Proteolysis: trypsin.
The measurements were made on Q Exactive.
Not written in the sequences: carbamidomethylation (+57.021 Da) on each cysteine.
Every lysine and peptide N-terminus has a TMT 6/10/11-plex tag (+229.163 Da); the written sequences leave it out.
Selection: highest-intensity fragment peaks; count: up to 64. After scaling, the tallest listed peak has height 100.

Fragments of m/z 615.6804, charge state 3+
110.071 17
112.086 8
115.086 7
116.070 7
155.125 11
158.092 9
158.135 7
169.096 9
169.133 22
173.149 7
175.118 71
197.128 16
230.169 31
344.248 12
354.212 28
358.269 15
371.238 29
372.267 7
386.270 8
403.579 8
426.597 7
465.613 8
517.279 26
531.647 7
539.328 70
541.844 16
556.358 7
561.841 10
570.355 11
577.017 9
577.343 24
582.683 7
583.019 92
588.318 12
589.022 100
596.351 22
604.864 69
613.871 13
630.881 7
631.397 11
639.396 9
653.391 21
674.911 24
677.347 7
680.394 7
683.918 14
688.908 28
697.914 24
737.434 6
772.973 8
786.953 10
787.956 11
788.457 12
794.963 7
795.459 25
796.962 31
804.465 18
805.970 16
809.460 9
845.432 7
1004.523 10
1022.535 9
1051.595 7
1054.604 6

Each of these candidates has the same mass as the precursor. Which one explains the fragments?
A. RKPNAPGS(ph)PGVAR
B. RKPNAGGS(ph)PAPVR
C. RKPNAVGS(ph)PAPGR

Choice B (RKPNAGGS(ph)PAPVR).

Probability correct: 0.99
Peak assignments: 112.086 imm. R-NH3 | 158.092 y1-NH3 | 169.096 PA internal | 169.133 PV-CO internal | 175.118 y1 | 197.128 PV internal | 230.169 intact tag | 354.212 y3-NH3 | 371.238 y3 | 372.267 b2++ | 386.270 b1 | 539.328 y5 | 541.844 b6++ | 561.841 b7-NH3++ | 570.355 b7++ | 583.019 prec-H3PO4+++ | 604.864 b8-H3PO4++ | 653.391 b9-H3PO4++ | 688.908 b10-H3PO4++ | 737.434 b11-H3PO4++ | 1004.523 y11-H3PO4